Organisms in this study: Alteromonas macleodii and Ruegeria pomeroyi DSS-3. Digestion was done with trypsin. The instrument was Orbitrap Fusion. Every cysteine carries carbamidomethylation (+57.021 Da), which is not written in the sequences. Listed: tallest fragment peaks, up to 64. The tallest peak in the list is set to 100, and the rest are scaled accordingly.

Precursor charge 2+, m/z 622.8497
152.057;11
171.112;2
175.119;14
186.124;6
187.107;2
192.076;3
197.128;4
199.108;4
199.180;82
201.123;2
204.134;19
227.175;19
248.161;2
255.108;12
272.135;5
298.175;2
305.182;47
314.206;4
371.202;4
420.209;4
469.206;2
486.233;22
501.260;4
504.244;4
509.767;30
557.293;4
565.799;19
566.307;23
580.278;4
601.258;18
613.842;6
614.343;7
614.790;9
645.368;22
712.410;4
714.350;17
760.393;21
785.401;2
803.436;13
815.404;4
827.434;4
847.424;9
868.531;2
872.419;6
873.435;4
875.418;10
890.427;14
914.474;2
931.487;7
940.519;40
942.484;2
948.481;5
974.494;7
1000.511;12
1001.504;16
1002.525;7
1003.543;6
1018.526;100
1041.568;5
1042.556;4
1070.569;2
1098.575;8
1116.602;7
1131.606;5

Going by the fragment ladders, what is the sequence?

The precursor m/z of 622.8497 at charge 2+ translates to a neutral mass of 1243.685 Da.

y series from the C-terminal end, starting value H2O + H+ (19.018):
y2 204.134: +185.116 = possibly G + K (order not shown)
y3 305.182: +101.048 = T
y4 420.209: +115.027 = D
y(n) 803.436: +383.227 = a gap of unknown composition
y(n) 931.487: +128.051 = Q
y(n) 1018.526: +87.039 = S
y(n) 1131.606: +113.080 = L/I
Spacing between the final y ion and MH+: 113.09 = L/I

Beginning at a proton (1.007), read the b ions from the N-terminus:
b2 227.175: +226.168 = a gap consistent with L/I + L/I
b3 314.206: +87.031 = S
b(n) 712.410: +398.204 = a gap of unknown composition
b(n) 940.519: +228.109 = possibly D + L/I, or E + V, or M + P (order not shown)
b(n) 1041.568: +101.049 = T
The gap from the last b ion to the whole peptide (MH+, less water) is 185.11, which corresponds to possibly G + K (order not shown)

The complement of y 803.436 lies 270.15 from b 712.410: possibly N + R (order not shown)
The complement of y 420.209 lies 113.08 from b 712.410: L/I

These steps get as far as LLSQ[gap 270.15]LDT[gap 185.116], leaving the gaps open. L stands for leucine or isoleucine, which have the same mass.

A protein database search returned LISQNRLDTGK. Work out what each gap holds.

- NR: calculated 270.144, observed 270.15
- GK: calculated 185.116, observed 185.116
The peptide's calculated mass is 1243.688 Da.

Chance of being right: 0.99
Matched peaks: 204.13 is y2 | 305.18 is y3 | 420.21 is y4 | 803.44 is y7 | 931.49 is y8 | 1018.53 is y9 | 509.77 is y9++ | 1131.61 is y10 | 566.31 is y10++ | 227.18 is b2 | 314.21 is b3 | 712.41 is b6 | 940.52 is b8 | 1041.57 is b9 | 186.12 is y2-H2O | 187.11 is y2-NH3 | 914.47 is y8-NH3 | 1000.51 is y9-H2O | 1001.50 is y9-NH3 | 199.18 is a2 | 613.84 is parent-H2O++ | 614.34 is parent-NH3++ | 201.12 is IS internal